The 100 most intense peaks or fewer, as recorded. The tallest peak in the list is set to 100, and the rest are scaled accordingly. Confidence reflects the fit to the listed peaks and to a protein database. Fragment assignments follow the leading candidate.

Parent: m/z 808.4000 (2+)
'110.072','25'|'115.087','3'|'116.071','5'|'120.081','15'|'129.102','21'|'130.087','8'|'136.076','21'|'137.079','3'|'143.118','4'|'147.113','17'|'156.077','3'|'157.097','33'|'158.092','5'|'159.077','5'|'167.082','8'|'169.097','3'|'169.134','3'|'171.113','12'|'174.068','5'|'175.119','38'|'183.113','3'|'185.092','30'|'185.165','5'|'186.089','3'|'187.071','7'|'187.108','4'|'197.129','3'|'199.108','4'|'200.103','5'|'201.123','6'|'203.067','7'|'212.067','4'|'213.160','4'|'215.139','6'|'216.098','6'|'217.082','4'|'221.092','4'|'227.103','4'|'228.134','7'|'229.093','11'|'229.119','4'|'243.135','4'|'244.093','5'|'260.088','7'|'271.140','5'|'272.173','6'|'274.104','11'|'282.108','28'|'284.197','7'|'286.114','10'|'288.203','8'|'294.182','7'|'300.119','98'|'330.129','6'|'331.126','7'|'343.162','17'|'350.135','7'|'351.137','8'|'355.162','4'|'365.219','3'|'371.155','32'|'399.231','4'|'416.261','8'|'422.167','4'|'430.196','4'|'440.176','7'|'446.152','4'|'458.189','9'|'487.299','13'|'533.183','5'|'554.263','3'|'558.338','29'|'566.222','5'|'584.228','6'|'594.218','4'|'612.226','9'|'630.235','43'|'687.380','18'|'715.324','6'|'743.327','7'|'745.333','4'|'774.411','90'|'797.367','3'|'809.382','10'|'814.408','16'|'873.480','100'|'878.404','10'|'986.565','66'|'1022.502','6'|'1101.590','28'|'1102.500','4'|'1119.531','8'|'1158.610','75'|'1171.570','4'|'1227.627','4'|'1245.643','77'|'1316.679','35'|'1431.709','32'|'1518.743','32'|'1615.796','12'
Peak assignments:
873.480  y8
300.119  b3
774.411  y7
1245.643  y12
1158.610  y11
986.565  y9
630.235  b7
175.119  y1
1316.679  y13
157.097  a2
1431.709  y14
1518.743  y15
371.155  b4
185.092  b2
558.338  y5
282.108  b3-H2O
1101.590  y10
687.380  y6
343.162  a4
487.299  y4
1615.796  precursor
274.104  SDA internal
612.226  b7-H2O
458.189  b5
416.261  y3
288.203  y2
167.082  b2-H2O
440.176  b5-H2O
260.088  SGD internal
187.071  DA internal
331.126  DASG internal
203.067  SD internal
743.327  b8
201.123  DI-CO internal
216.098  ASG internal
715.324  a8
158.092  y1-NH3
271.140  AAQ internal
159.077  AS internal
185.165  IV-CO internal
200.103  AQ internal
213.160  IV internal
229.119  DI internal
399.231  y3-NH3
217.082  SE internal
430.196  a5
187.108  VS internal
1227.627  y12-H2O
169.097  VS-H2O internal
Best candidate: PSDASGDIVSEAAQLR 99%
Modified residues: none | Precursor mass error: +0.3 ppm | Share of listed intensity explained: 75%

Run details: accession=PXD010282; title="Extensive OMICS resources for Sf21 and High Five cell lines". The study's record names Spodoptera frugiperda and Trichoplusia ni. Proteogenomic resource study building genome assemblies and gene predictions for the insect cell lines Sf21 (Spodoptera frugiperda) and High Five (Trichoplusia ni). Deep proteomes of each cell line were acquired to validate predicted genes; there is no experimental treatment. Sample conditions: strain: Sf21; material: cells; extract: tryptic peptides, high pH reversed-phase prefractionated; method: MaxQuant Andromeda peak list, HCD FTMS. enzyme=trypsin. Processing: isotope clusters collapsed and converted to charge 1; other peaks left as measured.